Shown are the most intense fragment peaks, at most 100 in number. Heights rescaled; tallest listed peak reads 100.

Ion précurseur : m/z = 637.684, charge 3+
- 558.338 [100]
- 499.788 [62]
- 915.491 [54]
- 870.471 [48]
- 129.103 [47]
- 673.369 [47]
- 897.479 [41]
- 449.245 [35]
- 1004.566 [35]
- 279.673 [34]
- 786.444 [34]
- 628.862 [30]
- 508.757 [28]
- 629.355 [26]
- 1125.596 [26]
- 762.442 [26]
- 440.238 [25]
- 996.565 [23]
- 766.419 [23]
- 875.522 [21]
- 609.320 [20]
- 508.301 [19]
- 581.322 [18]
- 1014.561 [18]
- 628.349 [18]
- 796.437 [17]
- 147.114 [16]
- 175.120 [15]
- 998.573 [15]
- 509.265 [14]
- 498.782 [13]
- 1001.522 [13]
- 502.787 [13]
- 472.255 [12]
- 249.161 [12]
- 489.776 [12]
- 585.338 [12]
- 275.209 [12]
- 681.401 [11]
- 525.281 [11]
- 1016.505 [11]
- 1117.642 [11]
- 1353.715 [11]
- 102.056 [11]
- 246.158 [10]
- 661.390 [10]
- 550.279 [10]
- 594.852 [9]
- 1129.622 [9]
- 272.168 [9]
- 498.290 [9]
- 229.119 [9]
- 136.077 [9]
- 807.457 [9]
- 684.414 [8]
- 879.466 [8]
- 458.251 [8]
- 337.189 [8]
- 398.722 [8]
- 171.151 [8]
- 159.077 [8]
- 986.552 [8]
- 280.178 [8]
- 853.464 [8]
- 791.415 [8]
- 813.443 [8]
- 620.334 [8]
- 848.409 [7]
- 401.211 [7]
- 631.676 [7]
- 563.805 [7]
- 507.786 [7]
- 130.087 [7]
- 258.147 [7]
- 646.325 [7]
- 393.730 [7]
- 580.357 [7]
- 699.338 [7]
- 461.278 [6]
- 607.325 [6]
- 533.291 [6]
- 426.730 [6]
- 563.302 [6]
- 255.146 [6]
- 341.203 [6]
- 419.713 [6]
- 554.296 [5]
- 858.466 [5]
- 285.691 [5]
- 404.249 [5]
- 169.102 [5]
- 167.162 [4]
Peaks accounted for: y1 (175.120); y4 (461.278); y5 (558.338); y5^2 (279.673); y6 (673.369); y6^2 (337.189); y7 (786.444); y7^2 (393.730); y8 (915.491); y8^2 (458.251); y9 (1014.561); y9^2 (507.786); b6 (681.401); b6^2 (341.203); b7 (796.437); b7^2 (398.722); b8 (897.479); b8^2 (449.245); b9 (996.565); b9^2 (498.782); b10 (1125.596); b10^2 (563.302); b12 (1353.715); b8-18 (879.466); b8-18^2 (440.238); b9-18^2 (489.776); b10-18^2 (554.296); a2 (171.151); parent-18^3 (631.676); int. TG (159.077); int. VE (229.119); E immonium (102.056); b10^2 isotope (563.805)
Top hit: VVRTPQDTVEIDPTGKR
Conf.: 99%
Modifications: none; Theoretical neutral mass: 1910.0221 Da; Explained intensity: 44%; Bond coverage: 9 of 16; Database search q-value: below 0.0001; From protein: YlxR domain-containing protein (SAMN02745219_00305, A0A1M6B4R7); Observed mass: 1910.030 Da; Order not fixed by the main ion series: V1-Q6, T14-K16

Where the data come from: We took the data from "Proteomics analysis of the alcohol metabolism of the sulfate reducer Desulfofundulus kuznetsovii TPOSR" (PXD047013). Sampled organism(s): Desulfofundulus sp. TPOSR. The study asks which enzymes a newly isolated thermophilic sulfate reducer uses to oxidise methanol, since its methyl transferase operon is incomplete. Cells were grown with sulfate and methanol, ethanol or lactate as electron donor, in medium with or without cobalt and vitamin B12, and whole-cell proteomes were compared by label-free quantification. Sample conditions: strain: TPOSR (DSM 110707); genome: GCF_011393055.1; material: cells; treatment: lactate (20 mM) as electron donor; time: mid-exponential phase. Digestion enzyme: trypsin. Note that the data were acquired on Orbitrap Exploris 480 with HCD fragmentation.